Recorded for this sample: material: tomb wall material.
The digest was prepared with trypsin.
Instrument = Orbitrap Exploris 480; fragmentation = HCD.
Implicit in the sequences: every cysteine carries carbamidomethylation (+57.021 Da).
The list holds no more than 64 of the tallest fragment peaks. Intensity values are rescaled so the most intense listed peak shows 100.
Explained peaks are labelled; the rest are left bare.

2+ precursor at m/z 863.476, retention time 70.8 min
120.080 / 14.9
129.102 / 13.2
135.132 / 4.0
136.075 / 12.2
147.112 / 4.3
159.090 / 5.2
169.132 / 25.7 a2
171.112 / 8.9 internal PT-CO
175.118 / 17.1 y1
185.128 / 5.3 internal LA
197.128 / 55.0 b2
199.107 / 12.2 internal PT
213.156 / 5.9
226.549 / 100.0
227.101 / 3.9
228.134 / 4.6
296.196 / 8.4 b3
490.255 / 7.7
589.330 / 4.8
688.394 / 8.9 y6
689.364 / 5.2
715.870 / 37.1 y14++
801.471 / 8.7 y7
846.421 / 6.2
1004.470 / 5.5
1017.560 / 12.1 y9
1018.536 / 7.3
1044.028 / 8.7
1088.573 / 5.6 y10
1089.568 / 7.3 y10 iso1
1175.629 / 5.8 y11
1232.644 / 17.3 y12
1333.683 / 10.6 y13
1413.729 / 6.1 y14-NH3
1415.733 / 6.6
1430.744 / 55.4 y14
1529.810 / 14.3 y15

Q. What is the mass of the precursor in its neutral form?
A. In daltons, 1724.937, from (m/z − 1.00728) × 2.

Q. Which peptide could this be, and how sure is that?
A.
  VPVPTGSATDLTVQ[Deamidated]LAR [90%]

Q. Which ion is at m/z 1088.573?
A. You are looking at y10 at m/z 1088.573, which corresponds to the last 10 residues (ATDLTVQLAR), charge 1+.

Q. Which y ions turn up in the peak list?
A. y1, y6, y7, y9, y10, y11, y12, y13, y14 and y15.